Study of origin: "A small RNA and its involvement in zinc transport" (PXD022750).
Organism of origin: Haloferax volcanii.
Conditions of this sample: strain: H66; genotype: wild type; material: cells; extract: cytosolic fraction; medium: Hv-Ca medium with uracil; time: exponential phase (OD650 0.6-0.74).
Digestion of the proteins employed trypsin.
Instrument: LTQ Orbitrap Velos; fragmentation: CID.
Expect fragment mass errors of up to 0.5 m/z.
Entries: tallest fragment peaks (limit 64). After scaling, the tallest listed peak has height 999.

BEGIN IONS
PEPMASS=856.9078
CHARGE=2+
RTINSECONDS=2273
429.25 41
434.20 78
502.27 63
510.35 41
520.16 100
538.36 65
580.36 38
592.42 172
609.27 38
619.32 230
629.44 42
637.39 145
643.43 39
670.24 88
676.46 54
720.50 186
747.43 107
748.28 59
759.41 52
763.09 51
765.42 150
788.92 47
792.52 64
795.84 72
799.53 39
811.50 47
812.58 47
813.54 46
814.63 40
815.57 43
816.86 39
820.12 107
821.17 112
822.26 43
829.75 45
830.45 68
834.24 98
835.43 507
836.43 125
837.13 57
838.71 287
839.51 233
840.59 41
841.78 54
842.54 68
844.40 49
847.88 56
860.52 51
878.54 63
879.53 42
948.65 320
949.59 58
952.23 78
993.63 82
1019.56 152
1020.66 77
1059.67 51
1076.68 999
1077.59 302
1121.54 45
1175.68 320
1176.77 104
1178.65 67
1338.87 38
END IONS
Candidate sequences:
  SGETYVGAIDQGTTGTR [99%]
Modifications: none | Elemental formula: C70H113N21O29 | Bonds covered: 10 of 16 | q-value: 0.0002 | Neutral mass: 1711.801 Da | Residues the ladder does not order: S1-T4, T14-R17
Peak identities: [(434.20, "y4+"), (520.16, "b5-H2O+"), (538.36, "b5+"), (592.42, "y6+"), (619.32, "b6-H2O+"), (637.39, "b6+"), (670.24, "y13++"), (676.46, "b7-H2O+"), (720.50, "y7+"), (747.43, "b8-H2O+"), (748.28, "b8-H2O+ M+1"), (765.42, "b8+"), (835.43, "y8+"), (836.43, "y8+ M+1"), (860.52, "b9-H2O+"), (878.54, "b9+"), (879.53, "b9+ M+1"), (948.65, "y9+"), (949.59, "y9+ M+1"), (993.63, "b10+"), (1019.56, "y10+"), (1020.66, "y10+ M+1"), (1059.67, "y11-NH3+"), (1076.68, "y11+"), (1077.59, "y11+ M+1"), (1121.54, "b11+"), (1175.68, "y12+"), (1176.77, "y12+ M+1"), (1178.65, "b12+"), (1338.87, "y13+")]